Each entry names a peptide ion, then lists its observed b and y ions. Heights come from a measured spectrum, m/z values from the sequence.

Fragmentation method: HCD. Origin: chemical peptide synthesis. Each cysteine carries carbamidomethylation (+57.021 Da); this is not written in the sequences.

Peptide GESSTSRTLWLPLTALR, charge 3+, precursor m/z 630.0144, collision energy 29
175.119	2	y1
187.071	10	b2
274.103	2	b3
335.716	38	y6^2+
359.240	3	y3
392.258	4	y7^2+
460.228	2	b9^2+
460.288	15	y4
553.267	7	b10^2+
573.372	8	y5
609.809	9	b11^2+
658.336	1	b12^2+
670.425	100	y6
705.316	2	b7
713.930	4	y12^2+
764.454	5	y13^2+
783.509	8	y7
806.364	2	b8
807.970	9	y14^2+
851.486	28	y15^2+
919.448	13	b9
969.588	6	y8
1105.527	15	b10
1218.611	13	b11

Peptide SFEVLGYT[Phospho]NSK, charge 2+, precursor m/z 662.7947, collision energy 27
147.113	24	y1
235.108	63	b2
348.188	12	y3
364.150	85	b3
463.219	42	b4
576.303	13	b5
633.324	10	b6
749.287	100	y6
862.371	87	y7
961.439	35	y8
1090.482	18	y9
1178.477	9	b10

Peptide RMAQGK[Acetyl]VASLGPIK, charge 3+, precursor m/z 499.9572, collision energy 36
147.113	23	y1
260.197	5	y2
357.250	38	y3
357.689	9	b6^2+
359.186	10	b3
414.271	79	y4
487.245	12	b4
527.355	28	y5
544.266	63	b5
614.387	61	y6
685.424	100	y7
714.372	96	b6
784.493	59	y8
813.440	15	b7